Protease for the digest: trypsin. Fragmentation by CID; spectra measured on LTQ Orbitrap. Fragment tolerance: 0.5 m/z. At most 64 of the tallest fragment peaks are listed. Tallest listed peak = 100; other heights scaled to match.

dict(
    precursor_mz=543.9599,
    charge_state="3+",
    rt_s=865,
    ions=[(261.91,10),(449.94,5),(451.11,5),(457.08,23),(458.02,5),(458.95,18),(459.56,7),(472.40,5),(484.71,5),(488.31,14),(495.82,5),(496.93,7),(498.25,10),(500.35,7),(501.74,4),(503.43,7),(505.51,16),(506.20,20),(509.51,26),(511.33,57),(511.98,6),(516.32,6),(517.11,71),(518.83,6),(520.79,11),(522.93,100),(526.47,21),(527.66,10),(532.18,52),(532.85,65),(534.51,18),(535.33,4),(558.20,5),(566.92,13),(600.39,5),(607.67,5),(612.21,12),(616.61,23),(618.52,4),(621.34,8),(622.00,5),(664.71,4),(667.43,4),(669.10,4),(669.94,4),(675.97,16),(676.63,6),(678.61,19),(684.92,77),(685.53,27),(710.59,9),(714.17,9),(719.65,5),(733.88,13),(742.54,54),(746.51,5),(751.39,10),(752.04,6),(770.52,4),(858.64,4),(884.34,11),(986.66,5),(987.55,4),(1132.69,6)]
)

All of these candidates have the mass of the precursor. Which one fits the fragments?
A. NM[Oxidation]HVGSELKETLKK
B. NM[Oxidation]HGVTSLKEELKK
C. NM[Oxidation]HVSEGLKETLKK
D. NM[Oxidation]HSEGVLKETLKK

Best fit: C
For the b and y ions, the match counts are 12 for A, 7 for B, 15 for C and 9 for D.

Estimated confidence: 0.99
Ions assigned: {"618.52": "y5", "746.51": "y6 +K", "458.95": "y8^2 +GL", "522.93": "y9^2 +E", "1132.69": "y10 +S", "566.92": "y10^2", "616.61": "y11^2 +V", "684.92": "y12^2 +H", "457.08": "y12^3", "506.20": "y13^3 +M[Oxidation]", "261.91": "b2 +NM[Oxidation]", "498.25": "b4 +HV", "714.17": "b6 +SE", "884.34": "b8 +GL", "622.00": "b11^2 +KET", "678.61": "b12^2 +L", "742.54": "b13^2 +K", "472.40": "y4-NH3", "600.39": "y5-H2O", "675.97": "y12-H2O^2", "733.88": "b13-NH3^2 or b13-H2O^2"}